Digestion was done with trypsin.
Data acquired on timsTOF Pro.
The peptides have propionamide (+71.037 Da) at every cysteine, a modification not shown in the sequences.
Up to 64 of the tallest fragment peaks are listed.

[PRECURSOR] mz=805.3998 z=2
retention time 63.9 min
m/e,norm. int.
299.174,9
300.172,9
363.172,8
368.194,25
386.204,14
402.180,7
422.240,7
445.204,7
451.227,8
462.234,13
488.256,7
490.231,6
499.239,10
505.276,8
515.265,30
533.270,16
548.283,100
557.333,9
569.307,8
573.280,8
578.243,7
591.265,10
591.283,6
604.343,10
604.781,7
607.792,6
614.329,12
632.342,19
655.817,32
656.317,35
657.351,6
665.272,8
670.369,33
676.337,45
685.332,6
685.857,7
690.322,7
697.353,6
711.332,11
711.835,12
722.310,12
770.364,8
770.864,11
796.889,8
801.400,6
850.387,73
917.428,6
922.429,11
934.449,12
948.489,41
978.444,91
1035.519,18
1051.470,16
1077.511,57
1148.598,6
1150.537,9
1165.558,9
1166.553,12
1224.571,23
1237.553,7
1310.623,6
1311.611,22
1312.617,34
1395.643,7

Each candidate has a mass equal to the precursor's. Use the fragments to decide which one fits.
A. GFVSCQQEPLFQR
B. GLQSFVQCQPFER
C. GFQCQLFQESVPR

B, peptide GLQSFVQCQPFER. b and y ions with a match: 0 for A, 14 for B and 0 for C.

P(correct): 0.99
Fragment matches: 451.227 is y3 | 548.283 is y4 | 676.337 is y5 | 850.387 is y6 | 978.444 is y7 | 1077.511 is y8 | 1224.571 is y9 | 1311.611 is y10 | 656.317 is y10(2+) | 299.174 is b3 | 386.204 is b4 | 533.270 is b5 | 632.342 is b6 | 934.449 is b8 | 711.332 is y11-18(2+) | 711.835 is y11-17(2+) | 368.194 is b4-18 | 515.265 is b5-18 | 614.329 is b6-18 | 917.428 is b8-17 | 505.276 is a5 | 604.343 is a6 | 796.889 is p-17(2+) | 402.180 is VQC internal | 462.234 is QSFV internal | 1312.617 is y10 iso1